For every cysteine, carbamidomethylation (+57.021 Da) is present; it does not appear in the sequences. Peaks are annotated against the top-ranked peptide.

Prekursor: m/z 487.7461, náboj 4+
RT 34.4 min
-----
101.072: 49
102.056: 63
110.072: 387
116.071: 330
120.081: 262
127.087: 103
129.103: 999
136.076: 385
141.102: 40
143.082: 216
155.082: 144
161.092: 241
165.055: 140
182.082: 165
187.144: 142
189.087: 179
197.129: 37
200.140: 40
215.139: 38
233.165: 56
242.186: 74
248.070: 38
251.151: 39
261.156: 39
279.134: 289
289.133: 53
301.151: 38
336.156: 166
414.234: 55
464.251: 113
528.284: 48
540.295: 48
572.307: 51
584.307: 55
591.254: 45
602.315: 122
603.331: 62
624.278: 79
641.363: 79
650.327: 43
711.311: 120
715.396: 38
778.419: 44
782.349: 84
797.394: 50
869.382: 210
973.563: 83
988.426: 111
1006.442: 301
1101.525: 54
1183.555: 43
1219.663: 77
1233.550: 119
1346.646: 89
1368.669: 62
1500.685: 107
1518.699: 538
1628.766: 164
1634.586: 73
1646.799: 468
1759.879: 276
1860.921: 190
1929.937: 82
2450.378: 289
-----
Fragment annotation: 110.072 [imm(H)], 127.087 [internal GP-CO], 136.076 [imm(Y)], 155.082 [internal GP], 161.092 [a2], 182.082 [y1], 187.144 [internal TL-CO], 189.087 [b2], 197.129 [internal TL-H2O], 215.139 [internal TL], 242.186 [internal LK], 248.070 [internal SC], 251.151 [internal IH], 279.134 [y2], 289.133 [internal CK], 301.151 [internal KGD], 336.156 [y3], 414.234 [internal LKGD], 464.251 [y4], 540.295 [b10^2], 584.307 [b6-H2O], 602.315 [b6], 624.278 [y5], 711.311 [y6], 715.396 [b7], 782.349 [y7], 869.382 [y8], 988.426 [y9-H2O], 1006.442 [y9], 1346.646 [y12], 1500.685 [y14-H2O], 1518.699 [y14], 1646.799 [y15], 1759.879 [y16], 1860.921 [y17]
Putative IDs:
* STLKGDLNIHSASCKGPY (99%)
Modifications: only the fixed ones
Molecular formula: C83H134N24O28S
Precursor mass error: +1.7 ppm
Explained intensity: 60%
Backbone bonds with an ion: 15 of 17
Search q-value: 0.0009
Source protein: Chitinase-like protein 3 (Chil3, O35744)
Location: 381-398
Species: Mus musculus

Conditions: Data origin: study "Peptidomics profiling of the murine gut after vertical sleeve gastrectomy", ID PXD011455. The specimen is from Mus musculus. The sample: extract: 80% acetonitrile supernatant, HLB solid phase extraction, reduced and alkylated peptides. Protease: none. These spectra were measured on Q Exactive.